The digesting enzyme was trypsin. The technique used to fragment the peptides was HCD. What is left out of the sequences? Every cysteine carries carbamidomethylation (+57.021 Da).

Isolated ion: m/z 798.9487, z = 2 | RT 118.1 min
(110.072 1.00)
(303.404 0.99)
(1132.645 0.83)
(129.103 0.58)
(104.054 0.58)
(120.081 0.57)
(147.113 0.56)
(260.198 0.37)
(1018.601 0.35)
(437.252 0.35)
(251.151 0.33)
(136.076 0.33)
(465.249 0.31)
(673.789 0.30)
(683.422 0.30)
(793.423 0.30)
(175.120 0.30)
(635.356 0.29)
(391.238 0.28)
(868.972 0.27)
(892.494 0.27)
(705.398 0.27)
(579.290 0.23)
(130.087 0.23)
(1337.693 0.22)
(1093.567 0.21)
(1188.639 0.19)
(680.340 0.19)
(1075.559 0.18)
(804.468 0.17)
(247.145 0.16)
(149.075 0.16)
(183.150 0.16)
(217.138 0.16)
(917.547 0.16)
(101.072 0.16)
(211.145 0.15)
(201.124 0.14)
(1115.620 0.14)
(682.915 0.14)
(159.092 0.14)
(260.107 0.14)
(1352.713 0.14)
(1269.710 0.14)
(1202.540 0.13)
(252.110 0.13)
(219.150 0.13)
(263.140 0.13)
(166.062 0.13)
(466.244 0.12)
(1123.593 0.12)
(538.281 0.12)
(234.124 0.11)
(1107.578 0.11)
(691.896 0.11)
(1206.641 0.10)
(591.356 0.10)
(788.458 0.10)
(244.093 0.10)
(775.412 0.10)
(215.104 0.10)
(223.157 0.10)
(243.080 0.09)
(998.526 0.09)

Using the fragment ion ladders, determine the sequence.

The neutral mass is 1595.883 Da for the 2+ precursor at m/z 798.9487.

y series, C-terminal residue first, counted from water plus a proton (19.018):
y1 147.113: +128.095 = K
y2 260.198: +113.085 = L/I
y3 391.238: +131.040 = M
y5 591.356: +200.118 = maybe L/I + S, or T + V; order not shown
y6 705.398: +114.042 = N
y7 804.468: +99.070 = V
y8 917.547: +113.079 = L/I
y9 1018.601: +101.054 = T
y10 1132.645: +114.044 = N
y11 1269.710: +137.065 = H
What is left from the last y ion to MH+: 327.18 = an unread stretch

From a start of one proton (1.007), the b ions read from the N-terminal end:
b2 215.104: +214.097 = maybe D + V; order not shown
b4 465.249: +250.145 = maybe H + L/I; order not shown
b5 579.290: +114.041 = N
b6 680.340: +101.050 = T
b7 793.423: +113.083 = L/I
b8 892.494: +99.071 = V
b10 1093.567: +201.073 = maybe N + S; order not shown
b12 1337.693: +244.126 = maybe F + P, or L/I + M; order not shown
What remains between the final b ion and the whole peptide (MH+, less water)? 241.19 = maybe K + L/I; order not shown

Between the cleavages of b 215.104 and y 1269.710, by the precursor mass: 113.08 = L/I
Between the cleavages of b 1093.567 and y 591.356, by the precursor mass: 87.03 = S
Between the cleavages of b 1093.567 and y 391.238, by the precursor mass: 113.09 = L/I

What the steps support is (214.097 Da)LHNTLVNSLMLK; they leave the rest open. Each L may be isoleucine.

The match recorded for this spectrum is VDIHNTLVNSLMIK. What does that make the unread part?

214.097 Da is VD, whose residues add up to 214.095.
Its calculated mass is 1595.871 Da, and the precursor gives 1595.883.

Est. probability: 99%
Identified fragments:
104.054: imm M
110.072: imm H
129.103: y1-H2O
130.087: y1-NH3
147.113: y1
201.124: int SL
215.104: b2
223.157: int IH-CO
251.151: int IH
252.110: int HN
260.198: y2
391.238: y3
437.252: a4
465.249: b4
466.244: int IHNT
538.281: b10-H2O++
579.290: b5
591.356: y5
635.356: y11++
680.340: b6
691.896: y12++
705.398: y6
775.412: b7-H2O
793.423: b7
804.468: y7
892.494: b8
917.547: y8
1018.601: y9
1075.559: b10-H2O
1093.567: b10
1115.620: y10-NH3
1132.645: y10
1188.639: b11-H2O
1269.710: y11
1337.693: b12